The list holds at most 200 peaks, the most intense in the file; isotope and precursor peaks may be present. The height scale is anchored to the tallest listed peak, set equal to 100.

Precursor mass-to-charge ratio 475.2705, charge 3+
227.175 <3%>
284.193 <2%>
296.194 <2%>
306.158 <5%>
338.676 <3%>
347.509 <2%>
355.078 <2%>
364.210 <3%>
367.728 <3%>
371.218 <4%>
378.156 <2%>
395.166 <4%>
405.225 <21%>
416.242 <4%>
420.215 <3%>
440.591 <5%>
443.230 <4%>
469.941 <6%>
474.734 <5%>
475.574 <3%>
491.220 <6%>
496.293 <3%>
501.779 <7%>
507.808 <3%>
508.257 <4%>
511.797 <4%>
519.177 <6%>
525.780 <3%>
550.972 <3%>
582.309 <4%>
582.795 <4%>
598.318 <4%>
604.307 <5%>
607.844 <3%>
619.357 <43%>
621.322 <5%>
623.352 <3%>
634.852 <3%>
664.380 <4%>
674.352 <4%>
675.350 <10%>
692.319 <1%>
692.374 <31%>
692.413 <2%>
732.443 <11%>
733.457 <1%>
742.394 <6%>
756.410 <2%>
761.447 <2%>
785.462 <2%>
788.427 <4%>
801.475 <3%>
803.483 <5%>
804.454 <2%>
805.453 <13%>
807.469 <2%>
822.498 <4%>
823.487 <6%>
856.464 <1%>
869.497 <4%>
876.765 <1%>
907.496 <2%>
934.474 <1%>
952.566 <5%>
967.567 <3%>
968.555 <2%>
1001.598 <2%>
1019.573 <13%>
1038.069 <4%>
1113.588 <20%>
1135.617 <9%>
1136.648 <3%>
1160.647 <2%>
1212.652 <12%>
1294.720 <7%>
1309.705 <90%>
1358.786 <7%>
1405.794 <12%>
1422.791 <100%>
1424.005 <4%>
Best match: QEHLLALK[hydroxyisobutyryl]VMR (prob. 0.90)
Modified residues: hydroxyisobutyrylation on K8
Calculated monoisotopic mass: 1422.8017 Da
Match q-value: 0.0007
Species: Mus musculus
Marked peaks:
y2 306.158
b3 395.166
y3 405.225
b4-NH3 491.220
b8-NH3^2+ 501.779
b4 508.257
b5-NH3 604.307
y4 619.357
a6 664.380
b6-H2O 674.352
b6-NH3 675.350
b6 692.374
y5 732.443
b7-NH3 788.427
y6 803.483
b7 805.453
b8 1019.573

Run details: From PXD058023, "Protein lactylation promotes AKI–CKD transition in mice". Organism: Mus musculus. Sample details: material: kidney. For digestion, trypsin was used. Tandem mass spectra were obtained on timsTOF Pro. Note that fragments of known charge are reported as if singly charged.